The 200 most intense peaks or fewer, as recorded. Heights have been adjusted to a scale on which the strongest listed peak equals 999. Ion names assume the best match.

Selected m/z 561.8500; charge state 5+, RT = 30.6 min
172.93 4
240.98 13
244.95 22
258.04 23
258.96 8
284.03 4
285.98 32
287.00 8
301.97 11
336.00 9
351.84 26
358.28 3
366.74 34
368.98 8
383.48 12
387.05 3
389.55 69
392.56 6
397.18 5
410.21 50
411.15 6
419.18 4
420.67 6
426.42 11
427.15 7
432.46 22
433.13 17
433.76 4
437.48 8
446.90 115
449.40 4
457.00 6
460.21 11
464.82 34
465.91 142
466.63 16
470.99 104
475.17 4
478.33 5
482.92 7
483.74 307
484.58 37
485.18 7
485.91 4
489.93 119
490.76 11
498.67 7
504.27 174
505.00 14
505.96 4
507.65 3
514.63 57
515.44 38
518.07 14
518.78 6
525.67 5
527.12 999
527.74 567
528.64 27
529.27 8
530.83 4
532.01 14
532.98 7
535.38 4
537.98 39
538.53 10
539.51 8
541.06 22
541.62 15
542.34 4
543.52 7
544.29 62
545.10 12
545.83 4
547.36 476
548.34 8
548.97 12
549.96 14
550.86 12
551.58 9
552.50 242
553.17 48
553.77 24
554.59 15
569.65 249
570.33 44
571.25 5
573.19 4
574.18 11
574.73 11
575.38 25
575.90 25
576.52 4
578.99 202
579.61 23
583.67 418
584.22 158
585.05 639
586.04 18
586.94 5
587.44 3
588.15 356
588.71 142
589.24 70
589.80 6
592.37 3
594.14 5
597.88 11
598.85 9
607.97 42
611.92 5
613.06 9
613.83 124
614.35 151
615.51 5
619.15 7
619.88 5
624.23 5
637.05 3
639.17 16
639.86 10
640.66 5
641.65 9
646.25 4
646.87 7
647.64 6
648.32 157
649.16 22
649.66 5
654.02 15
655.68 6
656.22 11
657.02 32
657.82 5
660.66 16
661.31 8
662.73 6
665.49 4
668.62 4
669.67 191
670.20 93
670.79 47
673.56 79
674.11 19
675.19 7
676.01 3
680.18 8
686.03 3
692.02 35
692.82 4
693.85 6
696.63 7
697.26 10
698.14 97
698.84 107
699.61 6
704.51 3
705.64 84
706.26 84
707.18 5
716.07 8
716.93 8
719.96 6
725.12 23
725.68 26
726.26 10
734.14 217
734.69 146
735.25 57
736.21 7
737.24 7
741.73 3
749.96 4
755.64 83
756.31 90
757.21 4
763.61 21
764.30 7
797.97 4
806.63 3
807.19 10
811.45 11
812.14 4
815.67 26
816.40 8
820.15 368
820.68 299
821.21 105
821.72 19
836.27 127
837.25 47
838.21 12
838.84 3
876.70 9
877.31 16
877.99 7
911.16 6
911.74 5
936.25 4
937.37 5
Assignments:
483.74	y8²⁺
527.12	y9²⁺
583.67	y10²⁺
648.32	y11²⁺
705.64	y12²⁺
470.99	y12³⁺
734.14	y13²⁺
489.93	y13³⁺
588.15	b10²⁺
669.67	b11²⁺
698.14	b12²⁺
756.31	b13²⁺
504.27	b13³⁺
820.15	b14²⁺
547.36	b14³⁺
585.05	b15³⁺
Potential peptides:
  SRPANHCVYFYGDEISFSCHETSR, probability 99%
Molecular formula: C121H173N35O39S2 | Calculated monoisotopic mass: 2804.2071 Da | Intensity explained: 47% | Bonds covered: 7 of 23 | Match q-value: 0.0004 | Organism: Homo sapiens | Residues whose order the peaks leave open: S1-F10, F17-R24

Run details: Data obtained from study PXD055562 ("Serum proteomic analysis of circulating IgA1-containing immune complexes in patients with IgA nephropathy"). organism=Homo sapiens. Proteolysis: trypsin. The instrument used was LTQ Orbitrap Velos. Fragment tolerance: 0.5 m/z.